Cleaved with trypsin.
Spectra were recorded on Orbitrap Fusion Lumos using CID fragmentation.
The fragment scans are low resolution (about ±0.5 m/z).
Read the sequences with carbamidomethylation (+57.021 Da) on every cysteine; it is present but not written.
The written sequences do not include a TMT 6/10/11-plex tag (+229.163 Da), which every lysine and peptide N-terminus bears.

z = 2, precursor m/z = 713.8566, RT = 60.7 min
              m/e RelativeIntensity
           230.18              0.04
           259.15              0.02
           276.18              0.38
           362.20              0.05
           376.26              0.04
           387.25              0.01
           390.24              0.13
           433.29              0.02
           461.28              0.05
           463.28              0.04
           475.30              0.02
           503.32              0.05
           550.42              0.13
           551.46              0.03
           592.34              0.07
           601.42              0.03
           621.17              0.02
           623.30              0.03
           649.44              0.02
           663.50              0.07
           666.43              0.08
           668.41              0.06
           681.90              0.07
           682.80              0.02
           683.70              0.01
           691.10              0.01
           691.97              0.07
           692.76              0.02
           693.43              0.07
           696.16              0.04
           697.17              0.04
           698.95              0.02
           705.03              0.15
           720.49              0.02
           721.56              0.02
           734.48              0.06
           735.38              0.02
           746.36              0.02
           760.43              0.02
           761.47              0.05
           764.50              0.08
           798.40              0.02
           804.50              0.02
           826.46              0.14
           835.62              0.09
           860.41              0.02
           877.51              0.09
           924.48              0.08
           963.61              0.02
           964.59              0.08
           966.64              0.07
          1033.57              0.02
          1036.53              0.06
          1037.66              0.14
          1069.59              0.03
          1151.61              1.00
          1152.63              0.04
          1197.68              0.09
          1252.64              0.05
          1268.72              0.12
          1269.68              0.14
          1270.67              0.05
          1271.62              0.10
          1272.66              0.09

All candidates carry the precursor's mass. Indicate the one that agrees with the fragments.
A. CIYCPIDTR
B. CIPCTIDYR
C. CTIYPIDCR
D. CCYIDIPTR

Pick A, CIYCPIDTR. Looking at matched b and y ions, we get 12 for A, 6 for B, 3 for C and 9 for D.

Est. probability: 99%
Peak annotations: 259.15 = y2-NH3, 276.18 = y2, 362.20 = a1, 390.24 = b1, 475.30 = a2, 503.32 = b2, 601.42 = y5, 666.43 = b3, 705.03 = precursor-H2O 2+, 761.47 = y6, 826.46 = b4, 924.48 = y7, 1036.53 = b6, 1037.66 = y8, 1151.61 = b7, 1152.63 = b7 iso1, 1252.64 = b8